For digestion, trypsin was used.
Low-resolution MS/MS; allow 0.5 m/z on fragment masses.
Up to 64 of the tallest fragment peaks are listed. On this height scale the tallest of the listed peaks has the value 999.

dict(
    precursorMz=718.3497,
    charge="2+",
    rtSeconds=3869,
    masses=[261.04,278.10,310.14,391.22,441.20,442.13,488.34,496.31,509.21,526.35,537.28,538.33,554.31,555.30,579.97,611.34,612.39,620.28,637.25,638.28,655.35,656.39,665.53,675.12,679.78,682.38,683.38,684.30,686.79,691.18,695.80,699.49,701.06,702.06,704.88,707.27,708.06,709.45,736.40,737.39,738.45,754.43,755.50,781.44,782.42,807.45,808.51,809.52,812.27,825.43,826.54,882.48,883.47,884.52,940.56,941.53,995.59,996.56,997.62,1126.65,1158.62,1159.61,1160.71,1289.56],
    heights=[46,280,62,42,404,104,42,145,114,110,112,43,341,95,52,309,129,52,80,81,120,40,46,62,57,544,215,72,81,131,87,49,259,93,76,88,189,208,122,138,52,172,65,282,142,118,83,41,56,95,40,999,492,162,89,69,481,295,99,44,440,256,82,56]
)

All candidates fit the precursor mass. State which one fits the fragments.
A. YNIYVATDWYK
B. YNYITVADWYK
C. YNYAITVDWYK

Answer: B (YNYITVADWYK).

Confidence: very high
Fragment matches: 261.04 b2-NH3, 278.10 b2, 310.14 y2, 391.22 y6(2+), 441.20 b3, 442.13 b3 M+1, 496.31 y3, 526.35 a4, 537.28 b4-NH3, 538.33 b4-NH3 M+1, 554.31 b4, 555.30 b4 M+1, 579.97 y9(2+), 611.34 y4, 612.39 y4 M+1, 637.25 b5-H2O or y10(2+), 638.28 b5-NH3, 655.35 b5, 656.39 b5 M+1, 682.38 y5, 683.38 y5 M+1, 709.45 precursor-H2O(2+), 736.40 b6-H2O, 737.39 b6-NH3, 738.45 b6-NH3 M+1, 754.43 b6, 755.50 b6 M+1, 781.44 y6, 782.42 y6 M+1, 807.45 b7-H2O, 825.43 b7, 826.54 b7 M+1, 882.48 y7, 883.47 y7 M+1, 940.56 b8, 995.59 y8, 996.56 y8 M+1, 1126.65 b9, 1158.62 y9, 1159.61 y9 M+1, 1289.56 b10